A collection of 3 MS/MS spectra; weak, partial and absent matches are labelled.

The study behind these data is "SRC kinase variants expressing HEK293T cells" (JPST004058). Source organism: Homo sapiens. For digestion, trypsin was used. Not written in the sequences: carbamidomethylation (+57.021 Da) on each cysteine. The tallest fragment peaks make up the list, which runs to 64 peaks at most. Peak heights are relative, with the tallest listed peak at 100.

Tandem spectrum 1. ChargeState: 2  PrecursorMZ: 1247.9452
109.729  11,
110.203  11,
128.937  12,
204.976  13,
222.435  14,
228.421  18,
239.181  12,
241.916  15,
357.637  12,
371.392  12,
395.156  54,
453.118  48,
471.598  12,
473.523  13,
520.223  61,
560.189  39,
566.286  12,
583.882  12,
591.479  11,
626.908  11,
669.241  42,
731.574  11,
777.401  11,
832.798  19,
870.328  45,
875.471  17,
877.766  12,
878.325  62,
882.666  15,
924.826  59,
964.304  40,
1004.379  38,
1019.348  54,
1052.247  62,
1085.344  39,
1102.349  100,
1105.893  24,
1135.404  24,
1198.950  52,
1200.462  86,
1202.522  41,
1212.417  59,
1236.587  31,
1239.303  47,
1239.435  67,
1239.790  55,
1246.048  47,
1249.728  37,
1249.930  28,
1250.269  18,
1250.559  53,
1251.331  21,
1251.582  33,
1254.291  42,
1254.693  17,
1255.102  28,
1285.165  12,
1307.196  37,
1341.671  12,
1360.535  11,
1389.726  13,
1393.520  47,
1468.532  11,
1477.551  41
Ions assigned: [(520.223, "y4"), (878.325, "y7"), (1004.379, "y9-H3PO4"), (1102.349, "y9"), (1198.950, "precursor-H3PO4^2"), (1212.417, "y20^2"), (1239.435, "precursor-NH3^2"), (1393.520, "b12")]
Candidate: AEDDEDDDIDLFGS(ph)DNEEEDK
Estimated probability: 60%

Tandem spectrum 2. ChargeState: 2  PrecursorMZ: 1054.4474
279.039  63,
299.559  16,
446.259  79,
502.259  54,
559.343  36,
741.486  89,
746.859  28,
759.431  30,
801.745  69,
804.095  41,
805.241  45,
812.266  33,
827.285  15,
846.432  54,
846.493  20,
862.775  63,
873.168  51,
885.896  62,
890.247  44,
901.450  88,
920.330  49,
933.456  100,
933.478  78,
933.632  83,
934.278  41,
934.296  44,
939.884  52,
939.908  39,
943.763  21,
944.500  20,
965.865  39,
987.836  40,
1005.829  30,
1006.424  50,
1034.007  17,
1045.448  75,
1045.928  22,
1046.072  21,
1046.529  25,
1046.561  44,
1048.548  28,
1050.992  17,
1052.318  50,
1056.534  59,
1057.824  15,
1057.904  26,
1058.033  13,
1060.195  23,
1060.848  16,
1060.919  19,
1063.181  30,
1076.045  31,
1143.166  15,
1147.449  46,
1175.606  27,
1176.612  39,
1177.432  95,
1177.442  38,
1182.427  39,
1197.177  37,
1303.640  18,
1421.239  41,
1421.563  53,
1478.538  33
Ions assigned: [(805.241, "b6"), (846.432, "y8"), (933.456, "y9"), (934.296, "b7"), (1045.448, "precursor-H2O^2"), (1045.928, "precursor-NH3^2"), (1046.561, "y10"), (1303.640, "y12"), (1478.538, "b12")]
Candidate: MVSDEY(ph)EQLSSEALEAAR
Estimated probability: 45%

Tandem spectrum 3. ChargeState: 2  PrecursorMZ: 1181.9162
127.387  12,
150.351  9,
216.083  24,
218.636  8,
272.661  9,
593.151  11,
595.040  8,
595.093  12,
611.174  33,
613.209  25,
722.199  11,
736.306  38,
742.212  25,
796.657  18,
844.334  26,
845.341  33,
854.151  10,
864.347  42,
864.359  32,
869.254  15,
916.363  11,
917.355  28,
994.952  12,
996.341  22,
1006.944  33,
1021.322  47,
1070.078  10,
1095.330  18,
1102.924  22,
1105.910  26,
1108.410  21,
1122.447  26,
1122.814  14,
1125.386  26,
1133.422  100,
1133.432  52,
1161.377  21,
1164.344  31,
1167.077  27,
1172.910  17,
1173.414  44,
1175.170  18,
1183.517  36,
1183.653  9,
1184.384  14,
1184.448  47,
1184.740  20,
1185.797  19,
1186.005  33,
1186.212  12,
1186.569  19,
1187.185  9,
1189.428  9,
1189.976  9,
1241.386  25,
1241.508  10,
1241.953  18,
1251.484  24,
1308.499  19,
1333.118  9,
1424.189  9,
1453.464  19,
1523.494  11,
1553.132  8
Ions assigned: [(593.151, "b5-H2O"), (611.174, "b5"), (722.199, "b6-H2O"), (864.359, "y8"), (869.254, "b7"), (1095.330, "b10-NH3"), (1122.447, "y10"), (1172.910, "precursor-H2O^2"), (1173.414, "precursor-NH3^2"), (1241.386, "b11"), (1251.484, "y11"), (1308.499, "y12")]
Candidate: EQGS(ph)EEEGEGEEEEEEGGESK
Estimated probability: 50%